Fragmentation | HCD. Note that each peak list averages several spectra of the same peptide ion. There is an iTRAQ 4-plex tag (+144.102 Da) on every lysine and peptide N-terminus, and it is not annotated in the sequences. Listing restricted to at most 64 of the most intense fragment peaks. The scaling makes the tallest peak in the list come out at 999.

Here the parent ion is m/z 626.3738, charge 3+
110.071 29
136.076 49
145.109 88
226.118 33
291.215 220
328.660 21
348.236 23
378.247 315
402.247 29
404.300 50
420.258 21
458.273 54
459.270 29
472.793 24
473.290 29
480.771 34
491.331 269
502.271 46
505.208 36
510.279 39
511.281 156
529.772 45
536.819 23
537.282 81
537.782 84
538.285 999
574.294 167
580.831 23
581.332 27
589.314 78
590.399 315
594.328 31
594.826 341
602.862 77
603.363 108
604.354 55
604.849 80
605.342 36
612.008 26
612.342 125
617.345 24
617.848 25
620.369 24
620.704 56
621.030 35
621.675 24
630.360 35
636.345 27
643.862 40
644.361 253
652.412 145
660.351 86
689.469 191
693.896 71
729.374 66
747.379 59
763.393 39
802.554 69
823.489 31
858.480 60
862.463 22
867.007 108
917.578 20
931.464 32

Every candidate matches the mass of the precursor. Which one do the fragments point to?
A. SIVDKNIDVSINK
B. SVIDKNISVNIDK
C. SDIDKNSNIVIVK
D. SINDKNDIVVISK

Which one? D, SINDKNDIVVISK.

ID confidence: very high, 99%
Marked peaks:
| m/z | ion |
|---|---|
| 291.215 | y1 |
| 378.247 | y2 |
| 491.331 | y3 |
| 590.399 | y4 |
| 689.469 | y5 |
| 802.554 | y6 |
| 917.578 | y7 |
| 652.412 | y9(2+) |
| 823.489 | y12(2+) |
| 459.270 | b3 |
| 574.294 | b4 |
| 480.771 | b6(2+) |
| 538.285 | b7(2+) |
| 594.826 | b8(2+) |
| 644.361 | b9(2+) |
| 693.896 | b10(2+) |
| 529.772 | b7-NH3(2+) |
| 620.369 | parent-H2O(3+) |
| 620.704 | parent-NH3(3+) |
| 502.271 | int NDK |
| 145.109 | cleaved tag |
| 621.030 | parent-NH3(3+) M+1 |